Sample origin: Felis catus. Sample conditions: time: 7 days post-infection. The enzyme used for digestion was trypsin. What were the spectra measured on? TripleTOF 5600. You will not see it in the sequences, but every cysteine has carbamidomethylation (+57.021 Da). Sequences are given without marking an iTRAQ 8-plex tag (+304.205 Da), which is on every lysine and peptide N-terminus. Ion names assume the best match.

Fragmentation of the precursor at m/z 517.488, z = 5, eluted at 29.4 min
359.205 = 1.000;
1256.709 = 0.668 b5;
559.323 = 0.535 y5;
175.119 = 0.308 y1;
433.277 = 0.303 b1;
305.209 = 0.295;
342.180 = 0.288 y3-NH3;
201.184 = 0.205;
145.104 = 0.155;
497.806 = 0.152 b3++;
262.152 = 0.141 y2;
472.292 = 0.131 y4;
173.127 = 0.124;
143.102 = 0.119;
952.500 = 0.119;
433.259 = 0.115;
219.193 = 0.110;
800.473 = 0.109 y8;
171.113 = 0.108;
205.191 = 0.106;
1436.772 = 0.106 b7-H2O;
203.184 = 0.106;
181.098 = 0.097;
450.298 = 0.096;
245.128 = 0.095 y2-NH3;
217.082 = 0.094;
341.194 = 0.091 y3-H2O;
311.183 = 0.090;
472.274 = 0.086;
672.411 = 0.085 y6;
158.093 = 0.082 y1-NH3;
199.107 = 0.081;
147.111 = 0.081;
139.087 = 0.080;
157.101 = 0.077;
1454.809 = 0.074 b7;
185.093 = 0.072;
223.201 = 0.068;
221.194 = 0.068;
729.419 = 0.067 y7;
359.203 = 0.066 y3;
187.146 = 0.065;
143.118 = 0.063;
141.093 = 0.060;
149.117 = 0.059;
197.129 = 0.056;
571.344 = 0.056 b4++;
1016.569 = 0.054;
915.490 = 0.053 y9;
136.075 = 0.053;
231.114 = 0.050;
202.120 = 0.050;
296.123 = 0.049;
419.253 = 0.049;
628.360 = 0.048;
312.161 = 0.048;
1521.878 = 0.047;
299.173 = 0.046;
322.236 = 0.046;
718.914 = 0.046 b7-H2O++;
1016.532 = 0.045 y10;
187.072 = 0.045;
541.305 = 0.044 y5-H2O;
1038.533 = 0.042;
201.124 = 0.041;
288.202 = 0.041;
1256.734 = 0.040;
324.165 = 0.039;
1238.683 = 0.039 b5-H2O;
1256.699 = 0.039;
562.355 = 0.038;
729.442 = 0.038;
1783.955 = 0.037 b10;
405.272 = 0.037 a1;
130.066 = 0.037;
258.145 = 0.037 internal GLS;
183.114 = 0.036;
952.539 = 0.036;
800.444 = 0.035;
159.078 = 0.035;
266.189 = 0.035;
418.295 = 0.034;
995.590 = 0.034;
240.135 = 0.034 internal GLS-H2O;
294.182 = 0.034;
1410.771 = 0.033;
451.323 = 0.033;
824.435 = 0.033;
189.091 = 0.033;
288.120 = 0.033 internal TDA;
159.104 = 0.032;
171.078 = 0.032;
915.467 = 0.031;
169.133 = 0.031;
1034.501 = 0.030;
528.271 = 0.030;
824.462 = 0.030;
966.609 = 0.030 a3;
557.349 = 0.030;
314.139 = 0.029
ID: QKEFDPTITDAGLSLPSR
ID confidence: 0.99
Runners-up: none close
Monoisotopic mass: 2582.4165 Da | Intensity explained: 41% | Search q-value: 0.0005 | Stretches of unproven order: K2-E3, P6-T7